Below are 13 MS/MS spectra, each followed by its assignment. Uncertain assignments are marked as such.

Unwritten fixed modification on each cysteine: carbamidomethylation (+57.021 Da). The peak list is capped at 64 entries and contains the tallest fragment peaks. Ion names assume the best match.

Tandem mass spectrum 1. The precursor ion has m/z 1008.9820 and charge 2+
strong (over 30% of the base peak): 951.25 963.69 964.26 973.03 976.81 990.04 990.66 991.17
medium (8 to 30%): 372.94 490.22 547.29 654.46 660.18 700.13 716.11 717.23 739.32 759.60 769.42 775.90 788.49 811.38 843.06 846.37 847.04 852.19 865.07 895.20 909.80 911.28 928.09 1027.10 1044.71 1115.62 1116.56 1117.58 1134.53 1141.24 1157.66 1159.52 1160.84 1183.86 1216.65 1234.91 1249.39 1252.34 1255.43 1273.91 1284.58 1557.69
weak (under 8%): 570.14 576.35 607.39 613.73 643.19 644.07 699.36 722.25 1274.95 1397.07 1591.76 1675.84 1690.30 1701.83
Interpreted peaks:
  788.49 y8+
  547.29 y5+
  739.32 b7+
  1116.56 b10+
  717.23 y7+
  1557.69 b15+
  660.18 y6+
  1115.62 y11+
  722.25 b7-NH3+
  699.36 y7-H2O+
  643.19 y6-NH3+
  576.35 b6+
Rank 1: [Acetyl]-SGSNMGYYDVLAGLSALEK, fairly high
Molecular formula: C88H137N21O31S | Precursor mass error: -0.8 ppm | Neutral mass: 2015.949 Da | Order not fixed by the main ion series: S1-G6, D9-V10, A16-K19

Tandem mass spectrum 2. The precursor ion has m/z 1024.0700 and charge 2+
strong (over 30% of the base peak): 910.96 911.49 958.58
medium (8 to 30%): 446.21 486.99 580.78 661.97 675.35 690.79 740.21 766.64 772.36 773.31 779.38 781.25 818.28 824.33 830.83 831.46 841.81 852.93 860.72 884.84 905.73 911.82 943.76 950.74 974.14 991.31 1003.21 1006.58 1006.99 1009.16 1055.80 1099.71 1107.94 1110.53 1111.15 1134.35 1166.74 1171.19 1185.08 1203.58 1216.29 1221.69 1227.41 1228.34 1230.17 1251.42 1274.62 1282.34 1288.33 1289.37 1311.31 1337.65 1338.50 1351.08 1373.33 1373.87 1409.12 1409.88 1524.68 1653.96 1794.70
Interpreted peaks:
  958.58 y18-H2O++
  1274.62 b12+
  1006.58 b10-H2O+
  773.31 y7+
  824.33 b8+
  1110.53 y10+
  1373.87 b13+
  446.21 y4+
Rank 1: LAIEVLGQLSSYVVELEGK, fairly high
Molecular formula: C93H155N21O30 | Precursor mass error: +0.3 ppm | Neutral mass: 2046.125 Da | Order not fixed by the main ion series: L1-Q8, S10-Y12, V14-E15, L16-K19

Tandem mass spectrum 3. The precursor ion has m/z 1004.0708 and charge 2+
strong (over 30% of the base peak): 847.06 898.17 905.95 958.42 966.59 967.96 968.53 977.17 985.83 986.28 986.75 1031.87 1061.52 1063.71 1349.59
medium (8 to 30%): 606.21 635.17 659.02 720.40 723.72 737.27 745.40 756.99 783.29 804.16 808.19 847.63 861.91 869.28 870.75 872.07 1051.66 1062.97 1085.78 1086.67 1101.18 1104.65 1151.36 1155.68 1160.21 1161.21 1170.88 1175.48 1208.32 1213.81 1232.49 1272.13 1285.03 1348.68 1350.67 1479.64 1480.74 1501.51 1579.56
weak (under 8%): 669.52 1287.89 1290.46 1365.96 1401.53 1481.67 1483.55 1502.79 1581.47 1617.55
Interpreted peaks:
  968.53 b9+
  1348.68 y12+
  659.02 b6+
  1479.64 y13+
  720.40 y6+
  1480.74 y13+ iso1
  1287.89 b12+
Rank 1: LESVVMPVIFTALALFTR, low
Neutral mass: 2006.127 Da

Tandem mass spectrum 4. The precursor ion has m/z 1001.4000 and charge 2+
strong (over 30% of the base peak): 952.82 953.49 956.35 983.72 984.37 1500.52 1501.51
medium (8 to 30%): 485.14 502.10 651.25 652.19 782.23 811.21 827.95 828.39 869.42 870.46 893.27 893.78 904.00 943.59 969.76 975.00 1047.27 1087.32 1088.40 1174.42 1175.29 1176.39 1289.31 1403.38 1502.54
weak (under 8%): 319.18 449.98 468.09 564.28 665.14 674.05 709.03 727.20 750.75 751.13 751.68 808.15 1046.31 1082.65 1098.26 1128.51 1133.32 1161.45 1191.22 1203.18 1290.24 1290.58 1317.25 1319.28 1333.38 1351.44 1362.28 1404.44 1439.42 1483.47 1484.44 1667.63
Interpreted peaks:
  1500.52 y14+
  1501.51 y14+ iso1
  956.35 y9+
  1174.42 y11+
  651.25 y6+
  893.78 y17++
  869.42 y8+
  502.10 b5+
  782.23 y7+
  485.14 b5-NH3+
  1289.31 y12+
  1175.29 y11+ iso1
  1403.38 y13+
  1087.32 y10+
  652.19 y6+ iso1
  828.39 b8+
  811.21 b8-NH3+
  564.28 y5+
  1046.31 b10+
  1351.44 b13+
  1333.38 b13-H2O+
  1133.32 b11+
  1483.47 y14-NH3+
  1290.24 y12+ iso1
  1484.44 y14-NH3+ iso1
  750.75 y14++
  1404.44 y13+ iso1
  319.18 y3+
Rank 1: DTNGNPNDSMSSMSNMTAK, high
Molecular formula: C75H124N24O34S3 | Precursor mass error: -1.0 ppm | Neutral mass: 2000.785 Da | Order not fixed by the main ion series: D1-T2, N3-N5, N15-M16, T17-K19

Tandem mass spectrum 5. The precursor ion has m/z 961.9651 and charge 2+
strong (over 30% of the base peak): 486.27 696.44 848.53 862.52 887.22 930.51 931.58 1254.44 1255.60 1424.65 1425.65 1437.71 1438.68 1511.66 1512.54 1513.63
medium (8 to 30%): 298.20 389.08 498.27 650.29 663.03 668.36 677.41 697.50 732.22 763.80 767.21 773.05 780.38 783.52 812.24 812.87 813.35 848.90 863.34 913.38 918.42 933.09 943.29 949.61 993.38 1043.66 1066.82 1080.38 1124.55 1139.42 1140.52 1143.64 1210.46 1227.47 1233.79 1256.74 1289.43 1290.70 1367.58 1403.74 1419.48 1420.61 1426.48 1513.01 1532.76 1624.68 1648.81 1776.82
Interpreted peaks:
  486.27 y4+
  930.51 y8+
  696.44 y6+
  1437.71 b12+
  1438.68 b12+ iso1
  931.58 y8+ iso1
  848.53 y14++
  913.38 y8-NH3+
  1227.47 b10+
  1210.46 b10-NH3+
  1043.66 y9+
  993.38 b8+
  1532.76 y13+
  1776.82 b15+
  697.50 y6+ iso1
  1420.61 b12-NH3+
  1403.74 y12+
  1080.38 b9+
  732.22 b6-NH3+
Rank 1: NLYENDMISM[Oxidation]PIPEIK, high
Molecular formula: C84H135N19O28S2 | Precursor mass error: -0.5 ppm | Neutral mass: 1921.916 Da | Order not fixed by the main ion series: N1-L2, N5-M7, P11-I12, P13-I15

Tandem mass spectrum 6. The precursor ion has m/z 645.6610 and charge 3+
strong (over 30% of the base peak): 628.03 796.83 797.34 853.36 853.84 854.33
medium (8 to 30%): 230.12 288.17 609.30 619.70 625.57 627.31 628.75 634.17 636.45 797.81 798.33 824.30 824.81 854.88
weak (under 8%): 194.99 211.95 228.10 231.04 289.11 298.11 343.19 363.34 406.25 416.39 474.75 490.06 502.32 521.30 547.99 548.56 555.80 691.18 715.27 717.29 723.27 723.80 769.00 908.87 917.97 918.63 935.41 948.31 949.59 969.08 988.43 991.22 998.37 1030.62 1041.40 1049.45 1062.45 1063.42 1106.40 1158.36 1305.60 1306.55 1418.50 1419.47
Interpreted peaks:
  853.36 y14++
  796.83 y13++
  824.30 b14++
  230.12 b2+
  288.17 y2+
  723.27 y12++
  343.19 b3+
  717.29 b12++
  948.31 b8+
  474.75 b8++
  502.32 y4+
Rank 1: TQIFDDVEVEKEVDIR, fairly high
Molecular formula: C84H135N21O31 | Precursor mass error: -1.1 ppm | Neutral mass: 1933.961 Da | Order not fixed by the main ion series: T1-Q2, D5-E8, V9-E12, V13-D14, I15-R16

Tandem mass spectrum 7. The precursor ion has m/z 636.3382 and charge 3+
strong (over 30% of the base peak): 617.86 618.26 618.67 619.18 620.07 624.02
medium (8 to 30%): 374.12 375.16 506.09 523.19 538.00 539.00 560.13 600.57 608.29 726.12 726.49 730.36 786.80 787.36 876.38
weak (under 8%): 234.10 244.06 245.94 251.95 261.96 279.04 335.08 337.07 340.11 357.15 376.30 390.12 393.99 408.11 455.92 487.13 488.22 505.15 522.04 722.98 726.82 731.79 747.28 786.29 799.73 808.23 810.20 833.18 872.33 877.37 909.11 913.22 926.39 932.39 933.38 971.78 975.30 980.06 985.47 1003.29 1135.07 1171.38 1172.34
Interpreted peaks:
  538.00 y10++
  876.38 y8+
  374.12 y7++
  786.80 b15++
  730.36 b14++ or y7-NH3+
  747.28 y7+
  335.08 y3+
  932.39 b9+
  877.37 y8+ iso1
  390.12 b3+
  933.38 b9+ iso1
Rank 1: ELFGTVGEVVEADIITSK, fairly high
Molecular formula: C85H139N19O30 | Precursor mass error: -0.4 ppm | Neutral mass: 1905.993 Da | Order not fixed by the main ion series: E1-F3, G4-E8, A12-I15, T16-K18

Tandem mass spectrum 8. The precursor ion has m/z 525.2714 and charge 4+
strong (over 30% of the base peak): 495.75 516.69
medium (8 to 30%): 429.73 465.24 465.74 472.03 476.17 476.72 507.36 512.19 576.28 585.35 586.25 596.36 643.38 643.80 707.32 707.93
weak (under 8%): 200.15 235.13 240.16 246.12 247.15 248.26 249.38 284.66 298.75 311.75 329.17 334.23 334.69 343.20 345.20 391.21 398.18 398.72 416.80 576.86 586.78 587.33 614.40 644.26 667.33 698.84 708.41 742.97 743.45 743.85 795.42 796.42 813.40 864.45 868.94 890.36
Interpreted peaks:
  495.75 y13+++
  465.24 y8++
  707.32 y12++
  472.03 y12+++
  643.38 y11++
  512.19 b9-H2O++
  596.36 b5-H2O+
  586.25 y10++ or a5+
  576.28 b10-H2O++
  742.97 y13++
  667.33 b6-H2O+
  614.40 b5+
  345.20 y3+
  343.20 b6++
  246.12 y2+
  795.42 b7-H2O+
  796.42 b7-H2O+ iso1
Rank 1: EKEQVAQNNQAQKEQVAR, fairly high
Molecular formula: C85H144N30O32 | Precursor mass error: +0.1 ppm | Neutral mass: 2097.056 Da | Order not fixed by the main ion series: E1-V5, N8-Q10, A11-Q15, A17-R18

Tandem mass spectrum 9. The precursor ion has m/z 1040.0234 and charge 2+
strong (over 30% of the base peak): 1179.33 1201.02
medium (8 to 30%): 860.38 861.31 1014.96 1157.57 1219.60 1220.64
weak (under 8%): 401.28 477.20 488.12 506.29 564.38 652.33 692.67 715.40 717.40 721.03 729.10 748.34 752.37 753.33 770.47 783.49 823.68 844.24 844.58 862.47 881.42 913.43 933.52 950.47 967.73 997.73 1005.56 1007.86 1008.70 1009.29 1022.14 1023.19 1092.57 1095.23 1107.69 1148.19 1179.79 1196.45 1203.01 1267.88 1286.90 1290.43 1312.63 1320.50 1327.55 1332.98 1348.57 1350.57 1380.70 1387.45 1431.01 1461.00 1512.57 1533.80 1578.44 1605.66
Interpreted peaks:
  1219.60 y10+
  860.38 b8+
  1220.64 y10+ iso1
  861.31 b8+ iso1
  881.42 y7+
  752.37 y6+
Rank 1: [Gln->pyro-Glu]-QLSSFSNIPQLETSLFER, fairly high
Molecular formula: C93H143N23O31 | Precursor mass error: +0.1 ppm | Neutral mass: 2078.032 Da | Order not fixed by the main ion series: Q1-I8, P9-L11, T13-R18

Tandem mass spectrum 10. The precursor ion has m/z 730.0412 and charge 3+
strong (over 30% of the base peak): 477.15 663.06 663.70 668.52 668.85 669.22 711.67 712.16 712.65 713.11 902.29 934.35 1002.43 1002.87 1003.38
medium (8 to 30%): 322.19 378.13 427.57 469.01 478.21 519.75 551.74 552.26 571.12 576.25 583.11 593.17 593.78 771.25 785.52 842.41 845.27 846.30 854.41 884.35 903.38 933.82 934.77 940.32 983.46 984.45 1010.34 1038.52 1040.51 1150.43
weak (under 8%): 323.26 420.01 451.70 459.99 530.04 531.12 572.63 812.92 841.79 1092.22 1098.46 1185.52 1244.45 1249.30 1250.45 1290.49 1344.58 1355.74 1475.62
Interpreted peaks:
  1002.87 y18++
  902.29 y7+
  1003.38 y8+
  934.35 b18++
  903.38 y7+ iso1
  583.11 y4+
  593.78 b12++
  322.19 y2+
  845.27 y6+
  378.13 b5-H2O+
  1038.52 b11+
  884.35 y7-H2O+
  1150.43 y9+
  519.75 b11++
  846.30 y6+ iso1
  451.70 y7++
  1185.52 b12+
Rank 1: LAPGGSLMLVVFTGMMNFFR, fairly high
Molecular formula: C101H158N24O24S3 | Precursor mass error: -1.2 ppm | Neutral mass: 2187.102 Da | Order not fixed by the main ion series: L1-A2, P3-V11, N17-F18, F19-R20

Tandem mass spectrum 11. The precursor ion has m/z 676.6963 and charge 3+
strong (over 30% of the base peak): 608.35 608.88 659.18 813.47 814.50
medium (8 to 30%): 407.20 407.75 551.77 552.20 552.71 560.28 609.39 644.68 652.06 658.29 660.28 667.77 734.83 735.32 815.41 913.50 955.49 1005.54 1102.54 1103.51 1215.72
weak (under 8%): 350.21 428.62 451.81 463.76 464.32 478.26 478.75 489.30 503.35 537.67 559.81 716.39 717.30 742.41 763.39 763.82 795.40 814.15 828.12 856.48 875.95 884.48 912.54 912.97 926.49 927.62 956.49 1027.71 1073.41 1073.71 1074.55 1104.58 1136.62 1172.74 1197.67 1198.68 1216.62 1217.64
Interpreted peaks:
  813.47 y8+
  608.35 b12++
  659.18 y6+
  407.20 y8++
  551.77 b11++
  1102.54 b11+
  1103.51 b11+ iso1
  660.28 y6+ iso1
  955.49 b10+
  560.28 y5+
  1215.72 b12+
  828.12 b17++
  478.26 b10++
  1216.62 b12+ iso1
  503.35 y4+
  856.48 b9+
  956.49 b10+ iso1
  716.39 y7+
  463.76 y9++
  926.49 y9+
  884.48 b18++
  795.40 y8-H2O+
  1073.71 y10+
  1172.74 y11+
Rank 1: AANDNGSIIVFLPGVGEINK, fairly high
Molecular formula: C90H146N24O29 | Precursor mass error: -0.8 ppm | Neutral mass: 2027.067 Da | Order not fixed by the main ion series: A1-I9, N19-K20

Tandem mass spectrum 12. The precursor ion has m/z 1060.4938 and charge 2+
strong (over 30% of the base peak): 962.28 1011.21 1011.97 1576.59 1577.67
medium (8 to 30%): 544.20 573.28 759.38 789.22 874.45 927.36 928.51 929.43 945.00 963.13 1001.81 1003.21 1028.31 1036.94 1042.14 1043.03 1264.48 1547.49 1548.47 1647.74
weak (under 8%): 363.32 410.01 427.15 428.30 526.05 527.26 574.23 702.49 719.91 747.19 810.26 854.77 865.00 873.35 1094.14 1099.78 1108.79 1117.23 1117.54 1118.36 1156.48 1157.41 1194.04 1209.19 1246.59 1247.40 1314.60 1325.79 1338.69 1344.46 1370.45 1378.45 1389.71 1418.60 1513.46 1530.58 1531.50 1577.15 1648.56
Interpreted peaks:
  1576.59 y14+
  1011.21 y19++
  573.28 y5+
  1003.21 b10+
  789.22 y14++
  759.38 y7+
  1548.47 b15+ iso1
  544.20 b6+
  1647.74 y15+
  1264.48 y11+
  1547.49 b15+
  1378.45 y12+
  873.35 y8+
  1648.56 y15+ iso1
  1530.58 b15-NH3+
  527.26 b6-NH3+
  1344.46 b13-NH3+
  1531.50 b15-NH3+ iso1
  363.32 y3+
  526.05 b6-H2O+
  574.23 y5+ iso1
  1117.54 y10+
  702.49 y6+
  1246.59 y11-H2O+
  1418.60 b14+
Rank 1: VTSNAAPTNFDENGEPLSEK, high
Molecular formula: C89H138N24O36 | Precursor mass error: +1.2 ppm | Neutral mass: 2118.973 Da | Order not fixed by the main ion series: T2-A5, P7-T8, D11-E12, P16-L17, S18-K20

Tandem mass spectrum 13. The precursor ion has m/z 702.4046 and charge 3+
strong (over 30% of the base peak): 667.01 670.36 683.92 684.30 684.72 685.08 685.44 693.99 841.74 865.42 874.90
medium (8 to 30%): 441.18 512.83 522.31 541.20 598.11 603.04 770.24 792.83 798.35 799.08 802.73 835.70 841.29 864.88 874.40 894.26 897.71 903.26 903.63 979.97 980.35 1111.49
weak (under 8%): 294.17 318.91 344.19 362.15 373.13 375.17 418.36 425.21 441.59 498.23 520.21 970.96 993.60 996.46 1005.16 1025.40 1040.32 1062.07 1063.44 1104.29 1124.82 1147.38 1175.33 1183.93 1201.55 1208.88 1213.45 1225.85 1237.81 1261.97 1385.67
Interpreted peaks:
  798.35 y6+
  598.11 b11++
  897.71 b16-H2O++
  792.83 b14++
  979.97 b17++
  522.31 y4+
  541.20 b10++
  512.83 y8++
  1111.49 y9+
  441.18 b8++
  294.17 y2+
Rank 1: RLELAGQLISLLFEDLFK, fairly high
Molecular formula: C99H161N23O27 | Precursor mass error: -0.6 ppm | Neutral mass: 2104.192 Da | Order not fixed by the main ion series: R1-L8, F13-E14, D15-L16

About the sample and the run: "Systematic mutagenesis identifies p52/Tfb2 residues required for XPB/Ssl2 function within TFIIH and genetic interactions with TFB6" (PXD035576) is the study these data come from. The sample comes from Saccharomyces cerevisiae. Rad3-protein A IgG-Dynabead pull-down from whole-cell extract, TEV elution, S-Trap trypsin digestion; Easy nLC1000 C18 nano-LC, 60 min gradient; Orbitrap Eclipse DDA with ion-trap CID MS2; MaxQuant label-free iBAQ. Digestion of the proteins employed trypsin. Spectra were acquired on Orbitrap Eclipse. Fragment m/z values are accurate only to about 0.5.